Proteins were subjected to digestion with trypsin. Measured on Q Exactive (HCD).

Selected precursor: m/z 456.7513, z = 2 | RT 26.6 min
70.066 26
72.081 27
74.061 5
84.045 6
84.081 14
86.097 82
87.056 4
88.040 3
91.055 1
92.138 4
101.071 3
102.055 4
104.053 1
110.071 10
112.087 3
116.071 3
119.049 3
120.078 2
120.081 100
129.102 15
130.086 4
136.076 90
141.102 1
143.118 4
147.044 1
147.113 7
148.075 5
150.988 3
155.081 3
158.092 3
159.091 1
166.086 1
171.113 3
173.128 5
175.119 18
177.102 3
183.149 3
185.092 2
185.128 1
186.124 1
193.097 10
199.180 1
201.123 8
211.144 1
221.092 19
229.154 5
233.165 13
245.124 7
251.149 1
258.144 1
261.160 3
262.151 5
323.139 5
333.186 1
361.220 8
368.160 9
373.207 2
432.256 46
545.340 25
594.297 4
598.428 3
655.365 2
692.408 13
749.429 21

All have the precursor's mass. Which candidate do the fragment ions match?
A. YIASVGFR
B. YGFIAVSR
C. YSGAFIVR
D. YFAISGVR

B fits best. b and y ion matches: 2 for A, 9 for B, 2 for C and 2 for D.

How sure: 99%
Labelled peaks: 72.08 = V immonium, 86.10 = L/I immonium, 112.09 = R-17 immonium, 120.08 = F immonium, 136.08 = Y immonium, 143.12 = int(AV-28), 158.09 = y1-17, 171.11 = int(AV), 175.12 = y1, 185.13 = int(IA), 193.10 = a2, 221.09 = b2, 233.17 = int(FI-28), 245.12 = y2-17, 258.14 = int(AVS), 261.16 = int(FI), 262.15 = y2, 361.22 = y3, 368.16 = b3, 432.26 = y4, 545.34 = y5, 692.41 = y6, 749.43 = y7